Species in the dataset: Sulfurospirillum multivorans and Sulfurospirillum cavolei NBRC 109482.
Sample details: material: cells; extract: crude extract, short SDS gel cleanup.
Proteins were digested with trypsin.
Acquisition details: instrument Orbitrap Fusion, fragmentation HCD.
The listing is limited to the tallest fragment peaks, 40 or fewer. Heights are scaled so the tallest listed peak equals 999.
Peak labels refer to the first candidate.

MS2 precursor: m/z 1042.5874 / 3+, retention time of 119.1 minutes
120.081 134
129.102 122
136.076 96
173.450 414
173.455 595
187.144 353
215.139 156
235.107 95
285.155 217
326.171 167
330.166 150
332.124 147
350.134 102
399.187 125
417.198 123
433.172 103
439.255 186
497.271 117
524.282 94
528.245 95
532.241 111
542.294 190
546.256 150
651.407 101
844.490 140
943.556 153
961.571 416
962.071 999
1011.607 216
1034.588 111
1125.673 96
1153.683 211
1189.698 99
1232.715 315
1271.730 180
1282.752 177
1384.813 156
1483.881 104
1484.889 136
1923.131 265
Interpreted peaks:
| m/z | ion |
|---|---|
| 961.571 | y_18 2+ |
| 187.144 | a_2 |
| 285.155 | int. GNL |
| 439.255 | int. PLDI |
| 1271.730 | y_12 |
| 326.171 | int. PLD |
| 215.139 | b_2 |
| 1384.813 | y_13 |
| 943.556 | y_9 |
| 330.166 | b_3 |
| 546.256 | b_5-H2O |
| 332.124 | int. DSF-H2O |
| 844.490 | y_8 |
| 1484.889 | y_14 isotope |
| 120.081 | imm(F) |
| 399.187 | b_4-H2O |
| 417.198 | b_4 |
| 129.102 | y_1-H2O |
| 1483.881 | y_14 |
| 350.134 | int. DSF |
| 651.407 | int. PLDIVI |
First choice: TIDSFVSAGNLVPLDIVINTIVSAIKNSPK
Match confidence: highly likely, 90%
Formula: C141H237N35O44; Share of listed intensity explained: 44%; Bonds covered: 9 of 29; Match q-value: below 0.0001; From protein: Adenylate kinase (adk, A0AA86AKX4); Taxon: Sulfurospirillum multivorans; Precursor neutral mass: 3124.740 Da; Residues whose order the peaks leave open: T1-I2, F5-V12, P13-I16, N19-I21, S23-K30